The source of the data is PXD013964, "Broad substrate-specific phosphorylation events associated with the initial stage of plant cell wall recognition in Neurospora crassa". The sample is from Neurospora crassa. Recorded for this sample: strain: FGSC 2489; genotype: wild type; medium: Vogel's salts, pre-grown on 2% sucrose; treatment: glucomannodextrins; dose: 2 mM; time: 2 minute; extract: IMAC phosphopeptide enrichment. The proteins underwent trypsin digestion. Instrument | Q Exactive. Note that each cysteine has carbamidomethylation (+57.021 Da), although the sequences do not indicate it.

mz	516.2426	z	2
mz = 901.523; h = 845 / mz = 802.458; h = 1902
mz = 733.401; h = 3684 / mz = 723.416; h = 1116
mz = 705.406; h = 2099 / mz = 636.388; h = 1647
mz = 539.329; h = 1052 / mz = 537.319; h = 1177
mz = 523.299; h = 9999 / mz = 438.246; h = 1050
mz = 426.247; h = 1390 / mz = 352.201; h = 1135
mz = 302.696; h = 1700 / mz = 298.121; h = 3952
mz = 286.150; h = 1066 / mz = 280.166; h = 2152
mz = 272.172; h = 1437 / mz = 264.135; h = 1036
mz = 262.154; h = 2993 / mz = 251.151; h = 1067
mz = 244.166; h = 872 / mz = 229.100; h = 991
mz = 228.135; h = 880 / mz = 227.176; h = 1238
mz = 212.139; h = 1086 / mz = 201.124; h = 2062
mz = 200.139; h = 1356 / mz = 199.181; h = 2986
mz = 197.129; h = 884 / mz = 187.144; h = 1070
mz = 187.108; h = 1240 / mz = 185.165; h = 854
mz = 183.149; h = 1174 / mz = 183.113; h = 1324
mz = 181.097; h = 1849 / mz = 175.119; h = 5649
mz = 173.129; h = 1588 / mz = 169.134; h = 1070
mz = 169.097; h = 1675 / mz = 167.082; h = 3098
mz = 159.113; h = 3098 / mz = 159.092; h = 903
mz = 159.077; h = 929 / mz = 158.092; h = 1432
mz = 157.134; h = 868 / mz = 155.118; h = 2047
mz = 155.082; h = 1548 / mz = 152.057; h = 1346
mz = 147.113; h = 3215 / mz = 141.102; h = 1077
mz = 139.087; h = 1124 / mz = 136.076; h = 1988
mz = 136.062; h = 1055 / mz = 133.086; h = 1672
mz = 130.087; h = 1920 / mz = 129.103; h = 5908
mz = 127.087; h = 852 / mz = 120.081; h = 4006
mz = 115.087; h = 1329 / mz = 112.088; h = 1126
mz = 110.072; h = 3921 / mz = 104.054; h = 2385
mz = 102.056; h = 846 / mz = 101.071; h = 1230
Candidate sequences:
#1 MPS[+79.9663]IPGPPR	99%
Formula: C42H71N12O14PS
Theoretical neutral mass: 1030.4671 Da
Mass error: +3.4 ppm
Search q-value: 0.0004
From protein: Extracellular mutant protein 11 C-terminal domain-containing protein (NCU08826, Q7S8Y9)
Residues: 152-160
Precursor neutral mass: 1030.471 Da
Annotation: 104.054 M immonium; 112.088 R-NH3 immonium; 158.092 y1-NH3; 175.119 y1; 229.100 b2; 262.154 y5++; 272.172 y2; 298.121 b3-H3PO4; 352.201 y3-NH3; 426.247 y4; 523.299 y5; 636.388 y6; 705.406 y7-H3PO4; 802.458 y8-H3PO4